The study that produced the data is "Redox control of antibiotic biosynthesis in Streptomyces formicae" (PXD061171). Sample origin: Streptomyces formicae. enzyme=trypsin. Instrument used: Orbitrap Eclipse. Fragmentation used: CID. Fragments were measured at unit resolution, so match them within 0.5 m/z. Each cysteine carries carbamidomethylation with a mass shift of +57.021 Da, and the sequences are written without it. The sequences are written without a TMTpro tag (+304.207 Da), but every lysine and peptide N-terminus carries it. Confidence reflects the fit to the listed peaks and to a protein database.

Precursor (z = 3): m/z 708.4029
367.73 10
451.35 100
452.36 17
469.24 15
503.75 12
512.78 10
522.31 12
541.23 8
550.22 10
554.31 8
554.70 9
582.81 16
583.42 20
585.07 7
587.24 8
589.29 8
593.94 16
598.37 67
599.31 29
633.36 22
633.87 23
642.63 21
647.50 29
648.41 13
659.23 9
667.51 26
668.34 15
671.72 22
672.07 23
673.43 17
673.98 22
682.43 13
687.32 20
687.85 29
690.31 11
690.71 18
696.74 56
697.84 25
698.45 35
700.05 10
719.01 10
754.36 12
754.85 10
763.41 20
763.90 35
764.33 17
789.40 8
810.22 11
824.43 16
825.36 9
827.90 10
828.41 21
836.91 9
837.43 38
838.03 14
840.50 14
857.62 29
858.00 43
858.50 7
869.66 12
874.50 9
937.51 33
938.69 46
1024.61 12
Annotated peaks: 451.35 y1, 598.37 y2, 840.50 y4, 550.22 y7++, 593.94 y8++, 937.51 b6, 1024.61 b7, 512.78 b7++, 642.63 b10++, 763.90 b12++, 837.43 b13++, 541.23 y7-H2O++, 585.07 y8-H2O++, 824.43 b5 or y12++, 452.36 y1 isotope, 599.31 y2 isotope
Match: TAFSLISTGTELM[Oxidation]K
Confidence: 0.90
Not ruled out: none in contention
Calculated mass: 2122.1841 Da; Protein's organism: Streptomyces formicae; Precursor neutral mass: 2122.187 Da